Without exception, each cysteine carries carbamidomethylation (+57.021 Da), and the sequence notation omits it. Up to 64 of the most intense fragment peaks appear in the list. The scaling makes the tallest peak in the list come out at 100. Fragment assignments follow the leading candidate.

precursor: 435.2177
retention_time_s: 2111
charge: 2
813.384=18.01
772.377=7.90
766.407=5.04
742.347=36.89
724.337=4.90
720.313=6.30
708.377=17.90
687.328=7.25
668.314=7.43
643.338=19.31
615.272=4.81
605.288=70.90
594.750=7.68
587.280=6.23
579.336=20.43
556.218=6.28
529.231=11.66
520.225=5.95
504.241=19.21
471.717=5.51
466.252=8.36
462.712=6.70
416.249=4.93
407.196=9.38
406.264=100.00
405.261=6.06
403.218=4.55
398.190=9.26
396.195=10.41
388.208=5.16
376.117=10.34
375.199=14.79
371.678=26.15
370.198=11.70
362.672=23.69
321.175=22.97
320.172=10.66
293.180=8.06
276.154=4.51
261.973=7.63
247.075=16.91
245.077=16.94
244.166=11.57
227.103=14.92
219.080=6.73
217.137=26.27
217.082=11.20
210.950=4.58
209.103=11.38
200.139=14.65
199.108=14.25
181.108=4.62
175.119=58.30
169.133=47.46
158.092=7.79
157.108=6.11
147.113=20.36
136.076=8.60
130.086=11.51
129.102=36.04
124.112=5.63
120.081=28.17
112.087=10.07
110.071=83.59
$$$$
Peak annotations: y1 = 175.12, y5 = 643.34, y6 = 772.38, b2 = 227.10, y1-H2O = 157.11, y1-NH3 = 158.09, y4-CH4SO = 466.25, y5-CH4SO = 579.34, y6-CH4SO = 708.38, a2 = 199.11, parent-CH4SO(2+) = 403.22, immonium H = 110.07, immonium R-NH3 = 112.09
Ranked matches:
1. PELM[Oxidation]AHR (35%)
Precursor neutral mass: 868.421 Da

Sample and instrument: Proteins were subjected to digestion with trypsin. Data were collected with HCD fragmentation on Orbitrap Exploris 480.